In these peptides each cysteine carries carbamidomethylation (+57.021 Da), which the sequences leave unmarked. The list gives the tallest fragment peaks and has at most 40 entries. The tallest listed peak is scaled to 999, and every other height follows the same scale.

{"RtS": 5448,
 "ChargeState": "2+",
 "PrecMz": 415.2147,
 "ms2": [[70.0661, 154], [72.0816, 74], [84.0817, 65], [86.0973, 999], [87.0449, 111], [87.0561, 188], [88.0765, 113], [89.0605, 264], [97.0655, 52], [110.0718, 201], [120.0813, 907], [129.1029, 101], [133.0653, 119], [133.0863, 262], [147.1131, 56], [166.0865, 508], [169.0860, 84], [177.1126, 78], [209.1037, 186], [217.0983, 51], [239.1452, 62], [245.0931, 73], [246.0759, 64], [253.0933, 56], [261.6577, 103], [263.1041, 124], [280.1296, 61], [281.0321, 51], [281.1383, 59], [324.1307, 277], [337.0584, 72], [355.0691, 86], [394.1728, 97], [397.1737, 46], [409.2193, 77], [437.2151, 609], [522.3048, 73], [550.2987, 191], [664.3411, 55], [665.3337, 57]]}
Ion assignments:
immonium L/I	86.10
immonium F	120.08
b4	437.22
y1	166.09
b3	324.13
immonium H	110.07
b5	550.30
immonium N	87.06
b2	209.10
y2-NH3	263.10
a4	409.22
a5	522.30
y2	280.13
int HD	253.09
b6	664.34
Suggested sequence: AHDLLNF
Estimated probability: 95%
Next best: none in contention
Elemental formula: C38H56N10O11; Share of listed intensity explained: 66%; Protein match: 5'-3' exoribonuclease 1 (XRN1, P22147); Organism: Saccharomyces cerevisiae; Measured neutral mass: 828.415 Da; Cleavage: one end was not made by the enzyme; Residues the ladder does not order: A1-H2

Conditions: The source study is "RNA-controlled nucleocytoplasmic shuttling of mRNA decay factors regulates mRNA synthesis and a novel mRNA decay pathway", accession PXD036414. Sample organism: Saccharomyces cerevisiae. The protein sample was treated with trypsin for digestion. Recorded with HCD fragmentation (instrument: Q Exactive).